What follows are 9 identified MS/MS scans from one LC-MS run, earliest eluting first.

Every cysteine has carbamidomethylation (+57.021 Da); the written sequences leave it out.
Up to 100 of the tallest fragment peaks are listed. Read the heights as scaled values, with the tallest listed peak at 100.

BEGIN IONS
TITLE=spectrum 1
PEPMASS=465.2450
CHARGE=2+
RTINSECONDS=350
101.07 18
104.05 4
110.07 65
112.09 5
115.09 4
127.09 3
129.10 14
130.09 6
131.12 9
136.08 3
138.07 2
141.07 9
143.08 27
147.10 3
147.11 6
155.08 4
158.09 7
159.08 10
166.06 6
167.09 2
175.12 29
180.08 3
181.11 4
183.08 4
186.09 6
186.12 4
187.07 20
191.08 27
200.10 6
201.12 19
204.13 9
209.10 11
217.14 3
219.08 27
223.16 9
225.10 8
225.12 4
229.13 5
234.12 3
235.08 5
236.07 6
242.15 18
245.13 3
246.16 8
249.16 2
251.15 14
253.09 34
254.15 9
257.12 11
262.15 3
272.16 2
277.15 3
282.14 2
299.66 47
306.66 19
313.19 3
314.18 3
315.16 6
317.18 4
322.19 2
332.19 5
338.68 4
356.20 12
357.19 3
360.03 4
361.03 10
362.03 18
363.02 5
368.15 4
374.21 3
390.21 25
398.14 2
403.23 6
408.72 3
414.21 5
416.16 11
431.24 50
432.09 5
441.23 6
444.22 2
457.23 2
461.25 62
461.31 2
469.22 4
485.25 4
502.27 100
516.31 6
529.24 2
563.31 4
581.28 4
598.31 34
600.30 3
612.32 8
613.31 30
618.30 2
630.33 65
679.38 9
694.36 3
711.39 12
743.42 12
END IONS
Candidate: ADIQAGQAR (confident)
Modified residues: none; Molecular formula: C37H64N14O14; Matched intensity: 34%; Cleavages seen: 7 of 8; Order not shown by the fragments: A1-D2
Ions assigned: 101.07 immonium Q | 112.09 immonium R-NH3 | 158.09 y1-NH3+ | 159.08 a2+ | 175.12 y1+ | 187.07 b2+ | 229.13 y2-NH3+ | 246.16 y2+ | 257.12 internal QAG | 272.16 a3+ | 282.14 b3-H2O+ | 313.19 internal IQA | 357.19 y3-NH3+ | 374.21 y3+ | 414.21 y4-NH3+ | 431.24 y4+ | 485.25 y5-NH3+ | 502.27 y5+ | 613.31 y6-NH3+ | 630.33 y6+ | 743.42 y7+
Probably co-isolated: DHYLAQGK, charge 2, m/z 466.24; its peaks: 147.11 y1+ | 204.13 y2+ | 253.09 b2+ | 332.19 y3+ | 403.23 y4+ | 416.16 b3+ | 516.31 y5+ | 529.24 b4+ | 679.38 y6+

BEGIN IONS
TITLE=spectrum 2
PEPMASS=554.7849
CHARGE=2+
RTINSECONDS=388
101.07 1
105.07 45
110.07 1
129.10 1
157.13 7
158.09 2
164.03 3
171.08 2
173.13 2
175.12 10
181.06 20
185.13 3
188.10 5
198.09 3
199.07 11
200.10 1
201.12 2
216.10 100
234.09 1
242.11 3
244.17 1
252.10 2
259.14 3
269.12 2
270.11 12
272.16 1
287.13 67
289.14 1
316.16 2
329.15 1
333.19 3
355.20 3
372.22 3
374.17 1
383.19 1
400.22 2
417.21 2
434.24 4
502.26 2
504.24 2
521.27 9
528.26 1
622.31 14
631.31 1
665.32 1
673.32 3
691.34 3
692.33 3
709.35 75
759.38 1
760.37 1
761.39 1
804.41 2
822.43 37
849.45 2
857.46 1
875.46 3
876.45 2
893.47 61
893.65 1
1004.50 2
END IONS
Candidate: SQAISTSTGTR (confident)
Modified residues: none; Molecular formula: C43H77N15O19; Matched intensity: 81%; Cleavages seen: 8 of 10; Order not shown by the fragments: S1-Q2, G9-T10
Ions assigned: 101.07 immonium Q | 157.13 internal AI-CO | 158.09 y1-NH3+ | 173.13 internal IS-CO | 175.12 y1+ | 185.13 internal AI | 188.10 a2+ | 198.09 b2-H2O+ | 199.07 b2-NH3+ | 200.10 internal QA | 201.12 internal IS | 216.10 b2+ | 259.14 a3+ | 269.12 b3-H2O+ | 270.11 b3-NH3+ | 272.16 internal AIS | 287.13 b3+ | 316.16 y3-NH3+ | 333.19 y3+ | 372.22 a4+ | 383.19 b4-NH3+ | 400.22 b4+ | 417.21 y4-NH3+ | 434.24 y4+ | 502.26 y10-H2O++ | 504.24 y5-NH3+ | 521.27 y5+ | 622.31 y6+ | 691.34 y7-H2O+ | 709.35 y7+ | 804.41 y8-H2O+ | 822.43 y8+ | 875.46 y9-H2O+ | 893.47 y9+ | 1004.50 y10-NH3+

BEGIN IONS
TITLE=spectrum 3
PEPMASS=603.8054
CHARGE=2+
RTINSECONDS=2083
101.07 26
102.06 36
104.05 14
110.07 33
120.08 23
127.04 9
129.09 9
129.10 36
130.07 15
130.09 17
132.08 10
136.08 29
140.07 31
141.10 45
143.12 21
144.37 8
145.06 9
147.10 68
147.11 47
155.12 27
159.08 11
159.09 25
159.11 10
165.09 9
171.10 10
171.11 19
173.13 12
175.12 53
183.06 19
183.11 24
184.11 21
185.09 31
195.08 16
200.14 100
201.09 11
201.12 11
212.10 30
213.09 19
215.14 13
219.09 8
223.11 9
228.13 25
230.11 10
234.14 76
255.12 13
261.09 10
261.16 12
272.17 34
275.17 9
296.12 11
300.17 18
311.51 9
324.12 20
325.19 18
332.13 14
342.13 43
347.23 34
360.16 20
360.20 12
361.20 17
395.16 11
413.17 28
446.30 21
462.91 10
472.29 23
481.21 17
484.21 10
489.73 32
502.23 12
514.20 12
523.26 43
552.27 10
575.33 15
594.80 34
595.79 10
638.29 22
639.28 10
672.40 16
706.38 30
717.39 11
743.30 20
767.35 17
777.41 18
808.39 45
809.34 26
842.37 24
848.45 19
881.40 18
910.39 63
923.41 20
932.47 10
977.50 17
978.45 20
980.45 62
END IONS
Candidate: QTEAAMEVISK (confident)
Modified residues: none; Molecular formula: C50H87N13O19S; Matched intensity: 31%; Cleavages seen: 9 of 10; Order not shown by the fragments: Q1-T2
Ions assigned: 101.07 a1+ | 102.06 immonium E | 104.05 immonium M | 129.10 y1-H2O+ | 130.09 y1-NH3+ | 147.11 y1+ | 212.10 b2-H2O+ | 213.09 b2-NH3+ | 230.11 b2+ | 234.14 y2+ | 332.13 internal AME | 342.13 b3-NH3+ | 347.23 y3+ | 360.16 internal MEV | 413.17 b4-NH3+ | 446.30 y4+ | 484.21 b5-NH3+ | 575.33 y5+ | 594.80 p-H2O++ | 706.38 y6+ | 743.30 b7-H2O+ | 777.41 y7+ | 842.37 b8-H2O+ | 848.45 y8+ | 977.50 y9+
Probably co-isolated: NLGDGIDYGQR, charge 2, m/z 604.29; its peaks: 175.12 y1+ | 228.13 b2+ | 360.20 y3+ | 523.26 y4+ | 638.29 y5+ | 808.39 y7+ | 923.41 y8+

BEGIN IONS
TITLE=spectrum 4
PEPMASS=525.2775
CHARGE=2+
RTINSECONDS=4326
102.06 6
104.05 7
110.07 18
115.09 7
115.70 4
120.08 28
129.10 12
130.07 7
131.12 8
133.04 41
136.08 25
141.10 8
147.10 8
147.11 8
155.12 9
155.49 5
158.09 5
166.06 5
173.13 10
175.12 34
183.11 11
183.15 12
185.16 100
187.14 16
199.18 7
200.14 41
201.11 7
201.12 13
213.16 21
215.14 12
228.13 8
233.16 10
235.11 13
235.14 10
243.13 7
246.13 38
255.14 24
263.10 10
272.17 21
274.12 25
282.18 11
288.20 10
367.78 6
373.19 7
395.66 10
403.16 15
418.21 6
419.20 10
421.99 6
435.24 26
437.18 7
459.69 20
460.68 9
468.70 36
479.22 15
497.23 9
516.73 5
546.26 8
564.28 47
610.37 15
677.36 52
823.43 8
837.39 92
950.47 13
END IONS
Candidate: VLCIEYPR (confident)
Modified residues: only the fixed ones; Molecular formula: C47H76N12O13S; Matched intensity: 58%; Cleavages seen: 7 of 7; Order not shown by the fragments: none
Ions assigned: 102.06 immonium E | 133.04 immonium C(cam) | 136.08 immonium Y | 158.09 y1-NH3+ | 175.12 y1+ | 185.16 a2+ | 213.16 b2+ | 215.14 internal IE-CO | 243.13 internal IE | 246.13 internal LC-CO | 255.14 y2-NH3+ | 272.17 y2+ | 274.12 internal LC | 373.19 b3+ | 403.16 internal CIE | 418.21 y3-NH3+ | 419.20 y6++ | 435.24 y3+ | 546.26 y4-H2O+ | 564.28 y4+ | 677.36 y5+ | 837.39 y6+ | 950.47 y7+

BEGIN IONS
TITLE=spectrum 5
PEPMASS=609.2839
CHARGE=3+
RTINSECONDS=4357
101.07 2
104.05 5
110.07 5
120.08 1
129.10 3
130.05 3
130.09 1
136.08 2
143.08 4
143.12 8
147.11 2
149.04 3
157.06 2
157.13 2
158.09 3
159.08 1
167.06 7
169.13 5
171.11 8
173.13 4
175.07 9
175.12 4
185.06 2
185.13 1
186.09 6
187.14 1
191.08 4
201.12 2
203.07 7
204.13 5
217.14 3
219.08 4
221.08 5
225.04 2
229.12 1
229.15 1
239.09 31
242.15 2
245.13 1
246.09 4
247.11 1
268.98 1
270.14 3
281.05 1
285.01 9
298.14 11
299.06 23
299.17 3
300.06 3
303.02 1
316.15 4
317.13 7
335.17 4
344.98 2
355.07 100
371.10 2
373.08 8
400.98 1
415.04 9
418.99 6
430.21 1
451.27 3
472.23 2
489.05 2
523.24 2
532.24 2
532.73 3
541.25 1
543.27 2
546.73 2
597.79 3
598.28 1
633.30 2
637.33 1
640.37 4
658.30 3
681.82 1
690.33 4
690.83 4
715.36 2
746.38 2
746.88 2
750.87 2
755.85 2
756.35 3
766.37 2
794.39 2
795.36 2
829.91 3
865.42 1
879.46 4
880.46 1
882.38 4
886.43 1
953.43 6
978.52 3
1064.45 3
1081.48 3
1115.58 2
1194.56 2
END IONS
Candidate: DSLMNALQASHDAHMGK (confident)
Modified residues: none; Molecular formula: C74H120N24O26S2; Matched intensity: 27%; Cleavages seen: 15 of 16; Order not shown by the fragments: D1-S2
Ions assigned: 101.07 immonium Q | 104.05 immonium M | 110.07 immonium H | 129.10 y1-H2O+ | 130.09 y1-NH3+ | 147.11 y1+ | 175.07 a2+ | 185.06 b2-H2O+ | 203.07 b2+ | 204.13 y2+ | 298.14 b3-H2O+ | 299.17 internal NAL | 316.15 b3+ | 317.13 internal MNA | 335.17 y3+ | 430.21 internal LMNA | 472.23 y4+ | 532.24 y10-H2O++ | 532.73 y10-NH3++ | 541.25 y10++ | 543.27 y5+ | 597.79 y11++ | 633.30 y12++ | 658.30 y6+ | 681.82 y13-NH3++ | 690.33 y13++ | 690.83 y13++ isotope | 755.85 y14++ | 756.35 y14++ isotope | 795.36 y7+ | 882.38 y8+ | 953.43 y9+ | 1064.45 y10-NH3+ | 1081.48 y10+ | 1194.56 y11+

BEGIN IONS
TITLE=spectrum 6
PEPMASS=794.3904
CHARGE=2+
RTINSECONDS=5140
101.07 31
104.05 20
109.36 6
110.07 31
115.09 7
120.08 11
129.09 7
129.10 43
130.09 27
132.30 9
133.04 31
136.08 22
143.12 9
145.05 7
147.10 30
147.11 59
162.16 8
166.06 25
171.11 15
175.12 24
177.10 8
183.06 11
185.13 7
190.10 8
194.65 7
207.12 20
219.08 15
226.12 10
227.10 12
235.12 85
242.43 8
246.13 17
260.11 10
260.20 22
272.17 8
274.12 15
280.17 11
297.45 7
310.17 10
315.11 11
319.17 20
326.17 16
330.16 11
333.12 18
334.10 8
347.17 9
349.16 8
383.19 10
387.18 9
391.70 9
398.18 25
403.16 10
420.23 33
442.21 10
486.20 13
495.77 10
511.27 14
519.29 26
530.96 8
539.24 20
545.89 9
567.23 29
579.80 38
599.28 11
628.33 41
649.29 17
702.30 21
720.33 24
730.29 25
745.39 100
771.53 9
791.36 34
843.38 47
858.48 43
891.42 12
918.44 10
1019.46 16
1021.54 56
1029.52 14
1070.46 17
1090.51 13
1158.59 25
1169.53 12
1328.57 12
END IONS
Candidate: MSNPHYLPEVCIK (confident)
Modified residues: only the fixed ones; Molecular formula: C70H110N18O20S2; Matched intensity: 64%; Cleavages seen: 10 of 12; Order not shown by the fragments: M1-S2, P8-E9
Ions assigned: 104.05 immonium M | 110.07 immonium H | 129.10 y1-H2O+ | 130.09 y1-NH3+ | 133.04 immonium C(cam) | 136.08 immonium Y | 147.11 y1+ | 207.12 internal PH-CO | 219.08 b2+ | 227.10 internal PE | 235.12 internal PH | 246.13 internal CI-CO | 260.11 internal VC | 260.20 y2+ | 274.12 internal CI | 315.11 b3-H2O+ | 326.17 internal PEV | 333.12 b3+ | 349.16 internal NPH | 398.18 internal PHY | 420.23 y3+ | 486.20 internal PEVC | 511.27 y8++ | 519.29 y4+ | 539.24 a5+ | 567.23 b5+ | 579.80 y9++ | 628.33 y10++ | 702.30 a6+ | 730.29 b6+ | 745.39 y6+ | 843.38 b7+ | 858.48 y7+ | 1021.54 y8+ | 1158.59 y9+ | 1328.57 b11+

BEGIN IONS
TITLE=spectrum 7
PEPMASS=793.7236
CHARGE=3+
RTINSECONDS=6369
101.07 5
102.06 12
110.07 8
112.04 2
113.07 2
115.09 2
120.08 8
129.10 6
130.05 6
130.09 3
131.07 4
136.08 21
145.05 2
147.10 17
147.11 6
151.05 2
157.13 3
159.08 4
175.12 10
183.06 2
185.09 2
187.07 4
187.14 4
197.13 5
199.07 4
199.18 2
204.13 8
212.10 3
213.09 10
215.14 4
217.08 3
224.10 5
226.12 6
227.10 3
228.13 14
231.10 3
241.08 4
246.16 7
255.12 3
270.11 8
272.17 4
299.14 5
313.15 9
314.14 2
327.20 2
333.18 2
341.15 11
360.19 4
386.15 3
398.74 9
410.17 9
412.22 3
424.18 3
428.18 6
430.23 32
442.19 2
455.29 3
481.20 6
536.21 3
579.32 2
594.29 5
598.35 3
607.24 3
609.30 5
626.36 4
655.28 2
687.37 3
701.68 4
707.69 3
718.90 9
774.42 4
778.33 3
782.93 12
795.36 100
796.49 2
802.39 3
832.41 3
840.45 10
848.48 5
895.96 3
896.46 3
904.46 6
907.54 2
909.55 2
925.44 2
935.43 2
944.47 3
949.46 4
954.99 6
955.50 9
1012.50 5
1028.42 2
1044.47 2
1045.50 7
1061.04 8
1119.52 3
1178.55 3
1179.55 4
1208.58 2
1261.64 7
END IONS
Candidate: (ac)-SEPDTQDQGQGGVELPSALRPR (confident)
Modified residues: acetylation on the N-terminus; Molecular formula: C98H159N31O38; Matched intensity: 24%; Cleavages seen: 13 of 21; Order not shown by the fragments: G9-Q10, G11-E14, P16-R20
Ions assigned: 101.07 immonium Q | 102.06 a1+ | 130.05 b1+ | 175.12 y1+ | 231.10 a2+ | 241.08 b2-H2O+ | 272.17 y2+ | 314.14 internal PDT | 398.74 y7++ | 442.19 internal PDTQ | 455.29 y8++ | 626.36 y12++ | 707.69 y20+++ | 718.90 y14++ | 774.42 y15-NH3++ | 782.93 y15++ | 796.49 y7+ | 840.45 y16++ | 895.96 y17-NH3++ | 896.46 y17-NH3++ isotope | 904.46 y17++ | 909.55 y8+ | 954.99 y18++ | 1012.50 y19++ | 1045.50 b20-H2O++ | 1061.04 y20++

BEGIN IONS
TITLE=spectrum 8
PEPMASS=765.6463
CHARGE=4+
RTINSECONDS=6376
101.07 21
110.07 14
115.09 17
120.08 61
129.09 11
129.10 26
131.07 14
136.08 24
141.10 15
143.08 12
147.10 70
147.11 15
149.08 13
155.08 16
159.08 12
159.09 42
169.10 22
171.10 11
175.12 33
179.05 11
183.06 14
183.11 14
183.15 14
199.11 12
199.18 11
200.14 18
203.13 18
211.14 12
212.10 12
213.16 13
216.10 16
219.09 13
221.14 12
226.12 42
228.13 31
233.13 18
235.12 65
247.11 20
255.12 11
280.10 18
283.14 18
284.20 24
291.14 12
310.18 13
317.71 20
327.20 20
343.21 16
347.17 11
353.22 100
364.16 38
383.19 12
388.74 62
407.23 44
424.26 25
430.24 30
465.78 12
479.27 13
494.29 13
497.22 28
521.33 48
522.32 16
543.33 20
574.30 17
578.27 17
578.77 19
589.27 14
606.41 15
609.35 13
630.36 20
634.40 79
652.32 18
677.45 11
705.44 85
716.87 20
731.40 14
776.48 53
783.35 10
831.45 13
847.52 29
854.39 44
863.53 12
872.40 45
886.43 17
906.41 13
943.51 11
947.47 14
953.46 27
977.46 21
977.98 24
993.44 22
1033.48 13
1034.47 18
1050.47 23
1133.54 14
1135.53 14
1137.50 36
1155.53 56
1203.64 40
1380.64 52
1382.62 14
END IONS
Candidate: RPVPAIAAATGTPLPHEPQPGDTTYNPYK (confident)
Modified residues: none; Molecular formula: C138H211N37O42; Matched intensity: 38%; Cleavages seen: 12 of 28; Order not shown by the fragments: R1-I6, T10-T12, P13-L14, P15-E17, P18-Q19, P20-D22, T23-N26
Ions assigned: 101.07 immonium Q | 110.07 immonium H | 129.10 y1-H2O+ | 136.08 immonium Y | 147.11 y1+ | 283.14 internal QPG | 310.18 y2+ | 317.71 b6++ | 327.20 internal AIAA | 364.16 internal PHE | 388.74 b8++ | 407.23 y3+ | 424.26 b9++ | 465.78 b10-H2O++ | 494.29 b11-H2O++ | 574.30 internal PLPHE | 578.27 y10++ | 578.77 y10++ isotope | 589.27 internal PHEPQ | 606.41 a6+ | 634.40 b6+ | 677.45 a7+ | 705.44 b7+ | 776.48 b8+ | 831.45 b17-H2O++ | 847.52 b9+ | 872.40 y15++ | 886.43 y7+ | 977.46 y17++ | 1133.54 y21-H2O++ | 1155.53 y10+ | 1380.64 y12+

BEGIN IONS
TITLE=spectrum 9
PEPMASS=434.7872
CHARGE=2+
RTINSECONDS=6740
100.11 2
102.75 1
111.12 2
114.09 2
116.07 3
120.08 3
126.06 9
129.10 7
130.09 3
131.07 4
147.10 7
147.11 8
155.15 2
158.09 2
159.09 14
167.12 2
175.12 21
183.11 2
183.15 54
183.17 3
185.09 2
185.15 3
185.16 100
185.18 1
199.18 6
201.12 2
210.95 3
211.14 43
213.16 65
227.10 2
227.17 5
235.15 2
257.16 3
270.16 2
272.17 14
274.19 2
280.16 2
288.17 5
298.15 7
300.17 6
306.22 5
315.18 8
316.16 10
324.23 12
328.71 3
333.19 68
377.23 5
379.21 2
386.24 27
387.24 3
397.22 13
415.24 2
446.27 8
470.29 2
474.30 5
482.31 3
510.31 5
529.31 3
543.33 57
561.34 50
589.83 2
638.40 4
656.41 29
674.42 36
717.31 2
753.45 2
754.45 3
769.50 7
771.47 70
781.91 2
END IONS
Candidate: VLLPIWK (confident)
Modified residues: none; Molecular formula: C45H73N9O8; Matched intensity: 62%; Cleavages seen: 6 of 6; Order not shown by the fragments: none
Ions assigned: 129.10 y1-H2O+ | 130.09 y1-NH3+ | 147.11 y1+ | 159.09 immonium W | 183.15 internal LP-CO | 185.16 a2+ | 199.18 internal LL-CO | 211.14 internal LP | 213.16 b2+ | 227.17 internal LL | 272.17 y4++ | 300.17 internal IW | 315.18 y2-H2O+ | 316.16 y2-NH3+ | 324.23 internal LLP | 328.71 y5++ | 333.19 y2+ | 397.22 internal PIW | 446.27 y3+ | 510.31 internal LPIW | 543.33 y4+ | 656.41 y5+ | 769.50 y6+

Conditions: The biological source of the sample is Chlamydomonas reinhardtii. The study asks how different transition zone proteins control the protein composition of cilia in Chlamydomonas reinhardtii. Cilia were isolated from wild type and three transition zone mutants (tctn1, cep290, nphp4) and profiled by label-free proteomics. Cilia isolated by pH shock deciliation and sucrose gradient; RIPA lysis, acetone precipitation, reduction/alkylation, trypsin digestion in SDC; nano-LC C18 (EASY-nLC1200) on Q Exactive HF-X, DDA top 20 HCD; label-free quantification. Sample details: strain: 21gr (CC-1690, mt+); genotype: wild type; material: cilia. Cleaved with trypsin. Ion dissociation was performed by HCD.